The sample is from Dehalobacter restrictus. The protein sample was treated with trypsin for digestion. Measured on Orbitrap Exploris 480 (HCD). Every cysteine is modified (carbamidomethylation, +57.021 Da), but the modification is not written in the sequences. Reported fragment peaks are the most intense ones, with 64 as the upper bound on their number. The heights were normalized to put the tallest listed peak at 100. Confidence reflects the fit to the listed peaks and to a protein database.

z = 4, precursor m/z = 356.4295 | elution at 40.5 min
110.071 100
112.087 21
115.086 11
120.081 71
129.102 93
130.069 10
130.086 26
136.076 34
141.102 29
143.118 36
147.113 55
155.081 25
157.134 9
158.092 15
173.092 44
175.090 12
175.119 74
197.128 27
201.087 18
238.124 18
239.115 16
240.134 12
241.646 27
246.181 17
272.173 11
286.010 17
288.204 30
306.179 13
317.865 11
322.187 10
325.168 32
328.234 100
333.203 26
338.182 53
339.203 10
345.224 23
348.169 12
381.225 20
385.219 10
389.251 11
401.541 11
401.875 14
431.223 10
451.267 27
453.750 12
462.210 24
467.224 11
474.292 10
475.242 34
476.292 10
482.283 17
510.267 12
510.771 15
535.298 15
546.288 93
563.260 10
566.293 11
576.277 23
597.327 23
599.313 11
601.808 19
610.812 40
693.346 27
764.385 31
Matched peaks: 175.119 [y1 +R]; 338.182 [y2 +Y]; 475.242 [y3 +H]; 238.124 [y3++]; 693.346 [y5 +FA]; 764.385 [y6 +A]; 453.750 [y7++ +K(me)]; 510.771 [y8++ +N]; 610.812 [y10++ +EA]; 431.223 [y11+++ +A]; 158.092 [y1-NH3]; 601.808 [y10-H2O++]; 175.090 [a2]; 110.071 [immonium H]; 112.087 [immonium R-NH3]; 120.081 [immonium F]; 136.076 [immonium Y]
Peptide call: MAEANK(me)AFAHYR (0.85); MAE(me)ANKAFAHYR (0.05)
Modifications: methylation on K6
Mass error: +1.0 ppm
Share of listed intensity explained: 34%
Observed mass: 1421.689 Da
Stretches of unproven order: E3-A4, F8-A9